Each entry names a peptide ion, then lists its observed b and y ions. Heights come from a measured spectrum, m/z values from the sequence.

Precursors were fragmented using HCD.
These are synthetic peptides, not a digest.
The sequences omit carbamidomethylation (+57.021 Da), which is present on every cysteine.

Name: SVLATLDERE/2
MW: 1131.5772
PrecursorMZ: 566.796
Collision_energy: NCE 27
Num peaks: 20
148.060 1 y1
187.108 90 b2
300.192 57 b3
304.162 4 y2
331.161 1 y5(2+)
371.229 17 b4
381.685 8 y6(2+)
417.204 1 y7(2+)
433.204 27 y3
472.277 5 b5
473.746 19 y8(2+)
523.280 1 y9(2+)
548.231 37 y4
585.361 1 b6
661.315 37 y5
700.388 1 b7
762.363 100 y6
833.400 100 y7
946.484 82 y8
985.531 1 b9

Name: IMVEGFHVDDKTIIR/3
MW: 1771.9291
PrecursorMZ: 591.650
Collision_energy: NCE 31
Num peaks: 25
175.119 5 y1
245.132 19 b2
288.203 2 y2
344.200 2 b3
373.232 2 y6(2+)
401.287 2 y3
430.745 1 y7(2+)
473.243 1 b4
480.280 1 y8(2+)
502.335 4 y4
548.809 19 y9(2+)
622.343 5 y10(2+)
630.430 8 y5
650.854 31 y11(2+)
715.375 33 y12(2+)
745.457 5 y6
764.910 100 y13(2+)
830.430 46 y14(2+)
860.484 16 y7
959.552 12 y8
1028.487 1 b9
1096.611 7 y9
1243.679 1 y10
1300.701 1 y11
1429.743 1 y12

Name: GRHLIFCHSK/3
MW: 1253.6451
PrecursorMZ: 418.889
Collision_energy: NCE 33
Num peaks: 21
147.113 11 y1
176.098 12 b3(2+)
214.130 32 b2
232.640 9 b4(2+)
234.145 15 y2
266.121 1 y4(2+)
289.182 3 b5(2+)
339.655 4 y5(2+)
351.189 100 b3
362.716 2 b6(2+)
371.204 28 y3
396.197 1 y6(2+)
442.732 1 b7(2+)
464.273 84 b4
531.234 23 y4
554.777 2 b9(2+)
577.357 18 b5
678.303 40 y5
724.425 7 b6
791.387 8 y6
884.456 5 b7

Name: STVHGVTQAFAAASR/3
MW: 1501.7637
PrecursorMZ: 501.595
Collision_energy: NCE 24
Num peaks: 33
175.119 3 y1
189.087 1 b2
202.616 1 y4(2+)
238.135 4 y5(2+)
262.151 5 y2
291.156 1 b6(2+)
311.669 16 y6(2+)
333.188 22 y3
341.680 2 b7(2+)
347.188 2 y7(2+)
404.225 71 y4
405.709 14 b8(2+)
411.217 1 y8(2+)
425.214 2 b4
441.227 31 b9(2+)
461.741 1 y9(2+)
475.262 100 y5
482.236 2 b5
514.762 11 b10(2+)
550.280 8 b11(2+)
581.304 11 b6
585.799 2 b12(2+)
608.315 5 y12(2+)
622.331 42 y6
657.849 1 y13(2+)
682.352 6 b7
693.368 24 y7
708.373 1 y14(2+)
810.410 15 b8
821.426 1 y8
881.448 54 b9
1028.516 5 b10
1099.553 1 b11

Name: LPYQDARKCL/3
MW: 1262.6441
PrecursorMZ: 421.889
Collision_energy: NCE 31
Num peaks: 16
132.102 7 y1
211.144 7 b2
292.133 27 y2
324.187 75 y5(2+)
381.700 4 y6(2+)
420.228 5 y3
422.719 3 b7(2+)
445.729 22 y7(2+)
527.261 91 y8(2+)
566.782 2 b9(2+)
575.787 64 y9(2+)
617.293 6 b5
647.366 61 y5
762.393 100 y6
890.451 90 y7
1053.515 58 y8

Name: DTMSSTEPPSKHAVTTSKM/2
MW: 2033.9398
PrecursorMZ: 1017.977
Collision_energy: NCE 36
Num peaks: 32
217.082 40 b2
278.153 30 y2
348.122 25 b3
365.185 23 y3
435.154 45 b4
466.233 17 y4
522.186 4 b5
567.281 35 y5
593.816 6 y11(2+)
623.234 6 b6
642.342 58 y12(2+)
666.349 11 y6
685.306 6 b13(2+)
734.840 3 b14(2+)
737.386 13 y7
752.277 6 b7
757.388 4 y14(2+)
785.364 2 b15(2+)
800.904 7 y15(2+)
844.420 8 y16(2+)
874.445 25 y8
879.404 2 b17(2+)
909.940 6 y17(2+)
943.452 6 b18(2+)
960.464 5 y18(2+)
1002.540 5 y9
1089.572 8 y10
1186.625 19 y11
1283.678 100 y12
1369.605 3 b13
1412.720 5 y13
1468.674 3 b14

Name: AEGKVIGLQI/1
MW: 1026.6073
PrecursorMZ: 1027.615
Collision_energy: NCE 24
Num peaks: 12
260.160 2 y2
386.203 9 b4
430.266 1 y4
485.272 41 b5
543.350 22 y5
598.356 84 b6
642.419 14 y6
655.377 22 b7
768.461 100 b8
770.513 4 y7
827.535 23 y8
896.520 87 b9

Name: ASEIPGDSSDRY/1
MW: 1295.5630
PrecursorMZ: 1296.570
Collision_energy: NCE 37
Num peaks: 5
288.119 20 b3
338.182 76 y2
627.273 100 y5
896.374 16 y8
1009.458 21 y9

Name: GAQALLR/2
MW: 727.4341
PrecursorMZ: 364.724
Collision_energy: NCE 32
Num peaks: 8
129.066 38 b2
175.119 58 y1
257.124 10 b3
288.203 44 y2
328.162 3 b4
401.287 44 y3
472.324 100 y4
600.383 48 y5

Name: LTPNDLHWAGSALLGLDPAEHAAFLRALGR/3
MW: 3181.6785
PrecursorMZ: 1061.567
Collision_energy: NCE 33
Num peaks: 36
175.119 4 y1
215.139 3 b2
232.140 1 y2
416.262 2 y4
487.798 1 y9(2+)
541.262 2 b5
556.328 7 y10(2+)
620.849 1 y11(2+)
654.346 1 b6
704.894 100 y13(2+)
762.408 2 y14(2+)
791.405 6 b7
818.950 1 y15(2+)
847.460 5 y16(2+)
903.552 1 y8
904.002 3 y17(2+)
960.544 3 y18(2+)
977.484 4 b8
996.063 2 y19(2+)
1039.579 2 y20(2+)
1048.521 3 b9
1068.090 12 y21(2+)
1103.608 19 y22(2+)
1105.542 1 b10
1111.648 1 y10
1192.575 1 b11
1196.648 22 y23(2+)
1265.177 10 y24(2+)
1321.719 2 y25(2+)
1376.696 1 b13
1379.233 1 y26(2+)
1408.781 9 y13
1436.254 1 y27(2+)
1484.781 3 y28(2+)
1489.780 1 b14
1774.912 2 b17

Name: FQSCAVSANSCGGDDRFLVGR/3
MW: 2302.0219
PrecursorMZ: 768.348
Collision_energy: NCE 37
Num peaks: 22
166.108 12 y3(2+)
175.119 62 y1
232.140 33 y2
276.134 76 b2
331.209 17 y3
363.166 12 b3
374.235 40 y6(2+)
431.748 41 y7(2+)
444.293 9 y4
546.283 12 y10(2+)
591.361 24 y5
669.815 13 y12(2+)
726.836 15 y13(2+)
747.462 16 y6
762.355 25 y14(2+)
805.871 100 y15(2+)
855.405 43 y16(2+)
862.489 24 y7
890.923 29 y17(2+)
970.939 26 y18(2+)
1014.455 85 y19(2+)
1034.538 13 y9